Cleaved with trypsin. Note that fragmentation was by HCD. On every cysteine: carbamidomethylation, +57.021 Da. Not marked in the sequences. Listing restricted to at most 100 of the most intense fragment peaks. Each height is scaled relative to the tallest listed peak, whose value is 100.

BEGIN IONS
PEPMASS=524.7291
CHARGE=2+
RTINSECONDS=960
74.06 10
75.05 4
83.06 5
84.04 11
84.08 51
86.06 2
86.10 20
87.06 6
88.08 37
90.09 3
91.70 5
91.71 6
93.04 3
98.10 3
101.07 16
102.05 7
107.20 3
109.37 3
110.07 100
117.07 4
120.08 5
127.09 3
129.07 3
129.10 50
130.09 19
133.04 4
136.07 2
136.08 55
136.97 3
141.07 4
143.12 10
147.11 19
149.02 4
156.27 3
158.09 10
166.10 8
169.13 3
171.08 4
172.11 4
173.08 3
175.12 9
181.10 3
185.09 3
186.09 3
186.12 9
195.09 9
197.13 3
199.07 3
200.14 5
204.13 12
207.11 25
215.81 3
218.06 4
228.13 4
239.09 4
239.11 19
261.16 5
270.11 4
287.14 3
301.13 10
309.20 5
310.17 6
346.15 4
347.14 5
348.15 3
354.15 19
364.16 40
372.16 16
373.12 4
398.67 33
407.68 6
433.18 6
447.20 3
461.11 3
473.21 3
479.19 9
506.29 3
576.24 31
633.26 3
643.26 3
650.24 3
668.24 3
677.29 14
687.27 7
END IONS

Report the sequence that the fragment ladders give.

Taking the precursor at m/z 524.7291 with its charge of 2+, we get a neutral mass of 1047.444 Da.

y ladder, starting at 19.018 for water plus a proton, read from the C-terminus:
y1 147.11: +128.09 = K
y2 204.13: +57.02 = G
y3 364.16: +160.03 = C(+57.02)
y4 479.19: +115.03 = D
y5 576.24: +97.05 = P
y6 677.29: +101.05 = T
The whole peptide (MH+) lies 371.16 above the last y ion, matching an open gap

b series, N-terminal residue first, counted from a proton (1.007):
b? 372.16: +371.15 = an open gap
b? 473.21: +101.05 = T

Result: [371.15 Da]TPDCGK, incomplete where a mass is shown.

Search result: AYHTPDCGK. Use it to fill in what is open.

AYH weighs 371.159, for the gap of 371.15.
Peptide mass: 1047.444 Da (calculated).

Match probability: 99%
Annotated peaks: 110.07: imm. H; 136.08: imm. Y; 84.08: imm. K-NH3; 129.10: y1-H2O; 364.16: y3; 398.67: y7-H2O++; 576.24: y5; 207.11: a2; 147.11: y1; 354.15: b3-H2O; 239.11: int(HT); 130.09: y1-NH3; 372.16: b3; 677.29: y6; 204.13: y2; 74.06: imm. T; 301.13: int(YH); 479.19: y4; 186.12: y2-H2O; 407.68: y7++; 347.14: y3-NH3; 373.12: int(PDC); 133.04: imm. C(cam); 346.15: y3-H2O; 218.06: int(CG); 473.21: b4